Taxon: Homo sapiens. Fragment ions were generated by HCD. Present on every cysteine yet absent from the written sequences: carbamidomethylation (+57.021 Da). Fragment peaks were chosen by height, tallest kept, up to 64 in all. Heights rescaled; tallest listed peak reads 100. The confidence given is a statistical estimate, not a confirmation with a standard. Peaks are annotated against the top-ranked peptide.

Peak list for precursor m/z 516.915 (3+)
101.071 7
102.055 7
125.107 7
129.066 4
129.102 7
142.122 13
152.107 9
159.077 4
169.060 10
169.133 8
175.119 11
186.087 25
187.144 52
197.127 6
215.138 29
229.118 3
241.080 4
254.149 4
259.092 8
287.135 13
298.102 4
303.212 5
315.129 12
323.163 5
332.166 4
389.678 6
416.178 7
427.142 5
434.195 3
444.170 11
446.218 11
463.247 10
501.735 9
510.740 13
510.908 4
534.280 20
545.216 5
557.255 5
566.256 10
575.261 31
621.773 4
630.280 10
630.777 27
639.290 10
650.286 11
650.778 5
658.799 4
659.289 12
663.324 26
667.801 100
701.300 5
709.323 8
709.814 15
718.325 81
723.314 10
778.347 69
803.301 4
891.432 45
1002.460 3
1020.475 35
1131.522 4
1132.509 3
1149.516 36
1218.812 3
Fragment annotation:
175.119,y1
303.212,y2
463.247,y3
534.280,y4
663.324,y5
332.166,y5^2
778.347,y6
389.678,y6^2
891.432,y7
446.218,y7^2
1020.475,y8
510.740,y8^2
1149.516,y9
575.261,y9^2
639.290,y10^2
667.801,y11^2
718.325,y12^2
215.138,b2
1002.460,y8-H2O
501.735,y8-H2O^2
566.256,y9-H2O^2
630.280,y10-H2O^2
630.777,y10-NH3^2
658.799,y11-H2O^2
659.289,y11-NH3^2
709.323,y12-H2O^2
709.814,y12-NH3^2
197.127,b2-H2O
254.149,b3-H2O
187.144,a2
510.908,parent-H2O^3
159.077,internal-TG
186.087,internal-GQ
229.118,internal-ID
241.080,internal-EE-H2O
259.092,internal-EE
287.135,internal-TGQ
315.129,internal-GQE
416.178,internal-TGQE
444.170,internal-GQEE
101.071,imm. Q
102.055,imm. E
ID: LTGQEEIDEACKR
Conf.: very strong, 99%
Alternative assignments: none in contention
Monoisotopic mass: 1547.7250 Da; Intensity explained: 86%; Protein match: ATP-dependent RNA helicase DHX15 (DHX15, O43143); Residues: 356-368; Residues the ladder does not order: none